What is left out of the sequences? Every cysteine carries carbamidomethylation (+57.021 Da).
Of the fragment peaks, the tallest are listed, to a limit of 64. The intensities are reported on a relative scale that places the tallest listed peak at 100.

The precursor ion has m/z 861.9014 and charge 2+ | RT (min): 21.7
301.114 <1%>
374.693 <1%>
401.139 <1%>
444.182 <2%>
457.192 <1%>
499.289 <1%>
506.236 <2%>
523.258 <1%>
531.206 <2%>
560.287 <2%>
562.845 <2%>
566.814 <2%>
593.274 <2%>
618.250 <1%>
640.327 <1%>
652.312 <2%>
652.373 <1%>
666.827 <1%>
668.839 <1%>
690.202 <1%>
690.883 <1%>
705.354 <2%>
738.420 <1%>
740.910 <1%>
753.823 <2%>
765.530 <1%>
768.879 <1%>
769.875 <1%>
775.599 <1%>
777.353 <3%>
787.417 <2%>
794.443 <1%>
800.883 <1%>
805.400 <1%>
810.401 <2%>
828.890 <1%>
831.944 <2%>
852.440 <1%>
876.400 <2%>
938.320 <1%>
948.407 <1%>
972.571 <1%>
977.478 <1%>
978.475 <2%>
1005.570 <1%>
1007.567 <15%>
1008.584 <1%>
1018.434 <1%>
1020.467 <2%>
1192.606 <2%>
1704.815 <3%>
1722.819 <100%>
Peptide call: DAQESSKSDSGGAWGIK 90%
Elemental formula: C71H111N21O29 | Share of listed intensity explained: 59% | Neutral mass: 1721.788 Da | Order not fixed by the main ion series: D1-A2, Q3-E4, S8-D9, S10-K17
Fragment assignments:
ion	m/z
b4	444.182
b5	531.206
b6	618.250
y13++	640.327
y15++	768.879
b9	948.407
y10	977.478
y12	1192.606
parent	1722.819

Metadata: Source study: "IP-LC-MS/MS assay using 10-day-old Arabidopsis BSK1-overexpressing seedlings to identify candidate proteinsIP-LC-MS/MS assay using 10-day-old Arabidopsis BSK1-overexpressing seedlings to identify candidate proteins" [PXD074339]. The sample comes from Arabidopsis thaliana. The sample: material: seedlings; time: 10 days; extract: anti-GFP immunoprecipitation. Protein digestion was performed with trypsin. Instrument and fragmentation method: timsTOF Pro, CID.